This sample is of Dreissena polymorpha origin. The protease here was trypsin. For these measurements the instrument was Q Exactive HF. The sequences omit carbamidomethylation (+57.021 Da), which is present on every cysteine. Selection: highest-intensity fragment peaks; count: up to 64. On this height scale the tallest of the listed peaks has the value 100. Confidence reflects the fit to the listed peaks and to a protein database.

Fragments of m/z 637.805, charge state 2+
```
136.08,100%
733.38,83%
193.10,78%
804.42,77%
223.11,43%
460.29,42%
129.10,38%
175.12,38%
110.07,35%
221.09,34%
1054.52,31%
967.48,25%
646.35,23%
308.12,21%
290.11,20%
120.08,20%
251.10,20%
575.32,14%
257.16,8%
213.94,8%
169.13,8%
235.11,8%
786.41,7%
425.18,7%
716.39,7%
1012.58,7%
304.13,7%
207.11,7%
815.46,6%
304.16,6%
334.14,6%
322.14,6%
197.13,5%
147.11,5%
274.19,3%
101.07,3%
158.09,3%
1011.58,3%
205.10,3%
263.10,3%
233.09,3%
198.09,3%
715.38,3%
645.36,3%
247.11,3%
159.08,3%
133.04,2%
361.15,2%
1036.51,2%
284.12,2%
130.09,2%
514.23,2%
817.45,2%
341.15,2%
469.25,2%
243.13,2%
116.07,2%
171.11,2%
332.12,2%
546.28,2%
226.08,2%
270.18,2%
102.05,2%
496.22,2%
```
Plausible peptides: {"GYSYASADSVVR": 0.99}
Molecular formula: C55H83N15O20
Backbone bonds with an ion: 9 of 11
Species: Dreissena polymorpha
Observed mass: 1273.595 Da
Order not fixed by the main ion series: G1-Y2, S9-V10
Ions assigned: {"Imm-Y": 136.08, "y_1-NH3": 158.09, "int AS": 159.08, "y_1": 175.12, "a_2": 193.10, "int YA-CO": 207.11, "b_2": 221.09, "int YS-CO": 223.11, "int YS-H2O": 233.09, "int YA": 235.11, "int YS": 251.10, "y_2-NH3": 257.16, "y_2": 274.19, "b_3-H2O": 290.11, "int SYA-H2O": 304.13, "b_3": 308.12, "int SYA": 322.14, "y_4": 460.29, "y_5": 575.32, "y_6": 646.35, "y_7-H2O": 715.38, "y_7": 733.38, "y_8-H2O": 786.41, "y_8": 804.42, "y_9": 967.48, "y_10-H2O": 1036.51, "y_10": 1054.52}